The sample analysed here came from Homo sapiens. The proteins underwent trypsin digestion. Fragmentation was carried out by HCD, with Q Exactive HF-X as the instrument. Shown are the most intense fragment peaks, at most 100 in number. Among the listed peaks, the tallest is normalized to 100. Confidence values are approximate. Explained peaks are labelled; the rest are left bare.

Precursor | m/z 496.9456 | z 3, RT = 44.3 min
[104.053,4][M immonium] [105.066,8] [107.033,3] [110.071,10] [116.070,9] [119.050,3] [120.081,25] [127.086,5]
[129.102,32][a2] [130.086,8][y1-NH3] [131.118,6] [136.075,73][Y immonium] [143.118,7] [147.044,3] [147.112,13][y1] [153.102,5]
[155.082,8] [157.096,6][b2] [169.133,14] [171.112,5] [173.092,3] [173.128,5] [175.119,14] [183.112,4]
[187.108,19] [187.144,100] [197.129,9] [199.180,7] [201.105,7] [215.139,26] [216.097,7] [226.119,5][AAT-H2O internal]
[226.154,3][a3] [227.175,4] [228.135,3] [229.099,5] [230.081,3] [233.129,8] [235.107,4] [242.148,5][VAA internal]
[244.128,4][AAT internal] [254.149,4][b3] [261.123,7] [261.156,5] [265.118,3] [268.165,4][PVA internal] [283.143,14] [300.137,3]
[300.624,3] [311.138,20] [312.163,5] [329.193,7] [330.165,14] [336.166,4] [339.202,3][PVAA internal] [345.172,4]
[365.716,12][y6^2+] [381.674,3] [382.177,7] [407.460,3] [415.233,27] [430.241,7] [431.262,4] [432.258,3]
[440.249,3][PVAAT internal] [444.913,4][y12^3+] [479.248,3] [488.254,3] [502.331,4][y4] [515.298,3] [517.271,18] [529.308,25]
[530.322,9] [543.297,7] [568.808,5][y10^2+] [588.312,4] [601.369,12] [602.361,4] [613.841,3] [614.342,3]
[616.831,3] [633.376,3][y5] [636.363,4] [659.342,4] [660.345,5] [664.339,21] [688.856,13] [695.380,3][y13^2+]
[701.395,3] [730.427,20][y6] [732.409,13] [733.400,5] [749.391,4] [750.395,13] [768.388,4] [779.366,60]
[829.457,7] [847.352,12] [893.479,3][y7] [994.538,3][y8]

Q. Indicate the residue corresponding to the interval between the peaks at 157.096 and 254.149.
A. Difference 97.053, in line with proline (P) (residue mass 97.053).

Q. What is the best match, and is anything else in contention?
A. VGPVAATYPMLNKK - near certain